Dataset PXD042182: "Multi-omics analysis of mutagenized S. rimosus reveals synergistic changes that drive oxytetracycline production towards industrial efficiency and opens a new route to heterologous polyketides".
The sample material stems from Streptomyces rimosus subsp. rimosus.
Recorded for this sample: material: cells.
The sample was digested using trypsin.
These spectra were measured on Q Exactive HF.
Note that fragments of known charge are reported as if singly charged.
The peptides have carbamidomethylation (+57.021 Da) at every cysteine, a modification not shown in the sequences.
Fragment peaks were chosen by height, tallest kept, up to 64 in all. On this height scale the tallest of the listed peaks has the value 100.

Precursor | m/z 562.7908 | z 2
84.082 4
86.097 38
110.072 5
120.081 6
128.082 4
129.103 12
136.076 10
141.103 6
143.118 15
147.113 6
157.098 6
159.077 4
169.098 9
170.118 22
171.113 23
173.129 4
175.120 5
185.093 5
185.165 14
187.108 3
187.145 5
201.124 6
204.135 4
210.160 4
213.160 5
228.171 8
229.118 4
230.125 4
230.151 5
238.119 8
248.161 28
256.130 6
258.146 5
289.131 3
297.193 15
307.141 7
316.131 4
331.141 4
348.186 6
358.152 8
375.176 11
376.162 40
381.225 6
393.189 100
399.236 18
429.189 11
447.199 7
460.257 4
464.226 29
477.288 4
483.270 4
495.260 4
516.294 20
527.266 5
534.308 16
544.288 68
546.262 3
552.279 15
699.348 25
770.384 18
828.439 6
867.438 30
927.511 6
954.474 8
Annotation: 84.082 immonium K-NH3, 120.081 immonium F, 129.103 y1-H2O, 143.118 a2, 147.113 y1, 171.113 b2, 187.108 y2-NH3, 204.135 y2, 230.151 a3, 238.119 int. ASP-H2O, 256.130 int. ASP, 258.146 b3, 348.186 y4, 495.260 y5, 552.279 y6, 699.348 y7, 770.384 y8, 867.438 y9, 954.474 y10
Rank 1: VASPAFGFGSGK (99%)
PTMs: none
Elemental formula: C52H77N13O15
Theoretical neutral mass: 1123.5662 Da
Mass error: +0.7 ppm
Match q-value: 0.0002
From protein: N5-carboxyaminoimidazole ribonucleotide mutase (purE, A0ABY3Z507)
Residues: 167-178
Organism: Streptomyces rimosus
Precursor neutral mass: 1123.567 Da